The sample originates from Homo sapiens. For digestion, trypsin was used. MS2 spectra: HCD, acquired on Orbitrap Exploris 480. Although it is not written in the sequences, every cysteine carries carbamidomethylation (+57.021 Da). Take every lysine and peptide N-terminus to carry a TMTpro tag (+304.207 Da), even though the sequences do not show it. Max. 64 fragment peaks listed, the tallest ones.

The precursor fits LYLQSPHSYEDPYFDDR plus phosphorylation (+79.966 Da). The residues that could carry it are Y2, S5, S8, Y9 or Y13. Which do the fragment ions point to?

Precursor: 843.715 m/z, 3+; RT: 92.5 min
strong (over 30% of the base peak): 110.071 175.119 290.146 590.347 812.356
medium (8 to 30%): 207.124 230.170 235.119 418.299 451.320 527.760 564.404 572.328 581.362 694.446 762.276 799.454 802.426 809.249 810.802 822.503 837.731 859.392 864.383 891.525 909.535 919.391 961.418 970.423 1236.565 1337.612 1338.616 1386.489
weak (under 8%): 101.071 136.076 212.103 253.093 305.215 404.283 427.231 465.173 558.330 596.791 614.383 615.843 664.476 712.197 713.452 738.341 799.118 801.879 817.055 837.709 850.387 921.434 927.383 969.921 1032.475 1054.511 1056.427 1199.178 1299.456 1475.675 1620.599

b8²⁺ at 615.843 and y9 at 1299.456 can be matched with the modification on Y9, but not with it on S8. Judged by y12²⁺ at 810.802, b5 at 909.535 and y10 at 1386.489, the fit is to Y9 and not to S5. Checked against b10²⁺ at 801.879, y6 at 812.356 and b11²⁺ at 859.392: Y9 fits, no fit for Y13. The modification is assigned to Y9: LYLQSPHSY[Phospho]EDPYFDDR.

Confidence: confident, 99%
Assignments: {"y6": 812.356, "y2": 290.146, "Imm-H": 110.071, "y1": 175.119, "b11²⁺": 859.392, "b2": 581.362, "b3": 694.446, "b5": 909.535, "PH internal": 235.119, "y10": 1386.489, "b4": 822.503, "b1": 418.299, "y12²⁺": 810.802, "PHSY[Phospho]ED internal": 809.249, "b7²⁺": 572.328, "y11²⁺": 762.276, "PH-CO internal": 207.124, "b5-H2O": 891.525, "Imm-Q": 101.071, "y12": 1620.599, "precursor-H2O³⁺": 837.709, "whole tag": 305.215, "b11-H2O²⁺": 850.387, "Imm-Y": 136.076, "b8²⁺": 615.843, "y8": 1056.427, "b10²⁺": 801.879, "y9": 1299.456, "y7": 927.383}